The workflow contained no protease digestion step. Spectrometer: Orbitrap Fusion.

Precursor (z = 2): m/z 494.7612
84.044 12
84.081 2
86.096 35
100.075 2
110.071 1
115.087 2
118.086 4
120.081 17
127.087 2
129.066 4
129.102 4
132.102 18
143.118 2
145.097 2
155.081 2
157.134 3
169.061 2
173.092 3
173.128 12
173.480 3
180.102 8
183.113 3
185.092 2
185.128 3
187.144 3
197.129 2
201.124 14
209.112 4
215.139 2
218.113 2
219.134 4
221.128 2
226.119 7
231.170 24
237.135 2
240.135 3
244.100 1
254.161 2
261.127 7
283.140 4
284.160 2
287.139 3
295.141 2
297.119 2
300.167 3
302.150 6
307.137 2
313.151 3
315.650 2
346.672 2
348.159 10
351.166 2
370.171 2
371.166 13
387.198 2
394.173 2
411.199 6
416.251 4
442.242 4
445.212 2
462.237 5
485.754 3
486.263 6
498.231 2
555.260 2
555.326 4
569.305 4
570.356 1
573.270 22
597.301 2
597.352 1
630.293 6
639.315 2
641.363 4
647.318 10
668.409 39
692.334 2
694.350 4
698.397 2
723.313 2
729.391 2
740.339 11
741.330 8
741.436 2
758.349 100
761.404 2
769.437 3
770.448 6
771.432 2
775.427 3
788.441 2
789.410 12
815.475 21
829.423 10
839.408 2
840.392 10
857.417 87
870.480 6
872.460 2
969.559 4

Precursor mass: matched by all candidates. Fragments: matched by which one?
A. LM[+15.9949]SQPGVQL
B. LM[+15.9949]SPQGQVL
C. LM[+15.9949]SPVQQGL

Best fit: B

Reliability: high
Peak identities: 132.10 = y1 +L, 231.17 = y2 +V, 416.25 = y4 +GQ, 641.36 = y6 +PQ, 261.13 = b2 +LM[+15.9949], 348.16 = b3 +S, 445.21 = b4 +P, 573.27 = b5 +Q, 630.29 = b6 +G, 758.35 = b7 +Q, 857.42 = b8 +V, 197.13 = b2-CH4SO, 284.16 = b3-CH4SO, 555.26 = b5-H2O, 694.35 = b7-CH4SO, 740.34 = b7-H2O, 741.33 = b7-NH3, 839.41 = b8-H2O, 840.39 = b8-NH3, 829.42 = a8, 485.75 = precursor-H2O++, 185.09 = internal-SP, 226.12 = internal-PQ, 283.14 = internal-PQG, 295.14 = internal-SPQ-H2O, 313.15 = internal-SPQ, 370.17 = internal-SPQG, 411.20 = internal-PQGQ, 84.04 = Q-NH3 immonium, 86.10 = L/I immonium